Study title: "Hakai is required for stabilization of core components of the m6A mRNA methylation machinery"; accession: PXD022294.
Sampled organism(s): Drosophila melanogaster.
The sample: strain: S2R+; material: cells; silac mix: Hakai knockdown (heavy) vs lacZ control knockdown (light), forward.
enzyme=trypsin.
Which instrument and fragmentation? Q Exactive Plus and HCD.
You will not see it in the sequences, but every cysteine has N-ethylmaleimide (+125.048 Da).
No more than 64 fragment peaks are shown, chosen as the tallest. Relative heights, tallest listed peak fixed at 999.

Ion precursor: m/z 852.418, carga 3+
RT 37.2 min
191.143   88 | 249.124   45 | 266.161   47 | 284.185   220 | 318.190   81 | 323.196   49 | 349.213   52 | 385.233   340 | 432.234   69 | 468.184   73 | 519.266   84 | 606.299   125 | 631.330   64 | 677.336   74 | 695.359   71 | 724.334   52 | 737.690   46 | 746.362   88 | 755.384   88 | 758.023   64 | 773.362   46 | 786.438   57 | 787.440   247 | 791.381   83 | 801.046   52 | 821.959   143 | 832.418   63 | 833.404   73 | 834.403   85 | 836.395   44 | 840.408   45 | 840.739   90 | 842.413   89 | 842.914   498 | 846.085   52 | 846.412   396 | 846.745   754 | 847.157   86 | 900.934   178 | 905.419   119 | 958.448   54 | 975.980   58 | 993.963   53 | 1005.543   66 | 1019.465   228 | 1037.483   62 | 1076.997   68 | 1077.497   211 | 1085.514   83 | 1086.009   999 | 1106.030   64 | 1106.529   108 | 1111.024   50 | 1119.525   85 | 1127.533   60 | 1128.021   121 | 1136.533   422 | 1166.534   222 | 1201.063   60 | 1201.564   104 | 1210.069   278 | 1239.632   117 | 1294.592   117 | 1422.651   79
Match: K[Label:13C(6)15N(2)]FTPSADNK[Label:13C(6)15N(2)]QQQFNNNASSNYK[Label:13C(6)15N(2)]
Assignment confidence: 99%
Lower-ranked matches: none in contention
Mods: a heavy SILAC label on K1, a heavy SILAC label on K9 and a heavy SILAC label on K22; Monoisotopic mass: 2554.2263 Da; Matched intensity: 71%; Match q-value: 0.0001; Taxon: Drosophila melanogaster; Order taken from the database: N8-K9
Ion assignments: {"FT internal": 249.124, "b2": 284.185, "y2": 318.190, "b3": 385.233, "y3": 432.234, "y4": 519.266, "y5": 606.299, "b11²⁺": 631.330, "y6": 677.336, "b12²⁺": 695.359, "b7": 755.384, "y20³⁺": 758.023, "y7-H2O": 773.362, "y7": 791.381, "p-H2O³⁺": 846.412, "p-NH3³⁺": 846.745, "y15²⁺": 900.934, "y8": 905.419, "y16²⁺": 958.448, "y17²⁺": 993.963, "b9": 1005.543, "y9": 1019.465, "y18²⁺": 1037.483, "y19-H2O²⁺": 1076.997, "y19-NH3²⁺": 1077.497, "y19²⁺": 1086.009, "b20-NH3²⁺": 1111.024, "b20²⁺": 1119.525, "y20-H2O²⁺": 1127.533, "y20-NH3²⁺": 1128.021, "y20²⁺": 1136.533, "y10": 1166.534, "b21²⁺": 1201.063, "y21-NH3²⁺": 1201.564, "y21²⁺": 1210.069, "y11": 1294.592, "y12": 1422.651}